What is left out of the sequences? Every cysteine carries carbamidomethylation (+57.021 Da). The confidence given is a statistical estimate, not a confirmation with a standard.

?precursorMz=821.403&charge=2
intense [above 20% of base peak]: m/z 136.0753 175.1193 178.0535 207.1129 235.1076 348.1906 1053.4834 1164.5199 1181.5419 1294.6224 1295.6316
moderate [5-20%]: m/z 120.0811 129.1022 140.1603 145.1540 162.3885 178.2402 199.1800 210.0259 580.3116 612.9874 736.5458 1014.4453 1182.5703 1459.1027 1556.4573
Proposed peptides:
- AYILQGQCQEYLR (prob. 0.99)
Mods: only the fixed ones; Elemental formula: C72H112N20O22S; Share of listed intensity explained: 70%; Backbone bonds with an ion: 6 of 12; Order not shown by the fragments: A1-Y2, G6-Q9, E10-L12
Matched peaks:
1053.4834,y8
235.1076,b2
207.1129,a2
1181.5419,y9
136.0753,imm. Y
1164.5199,y9-NH3
348.1906,b3
1295.6316,y10 M+1
175.1193,y1
1294.6224,y10
580.3116,y4

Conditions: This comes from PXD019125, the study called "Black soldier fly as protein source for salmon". The biological material was derived from Salmo salar. The sample: material: skin mucus; time: 7 weeks of feeding. Digestion enzyme: trypsin. Mass spectrometer Q Exactive, fragmentation HCD.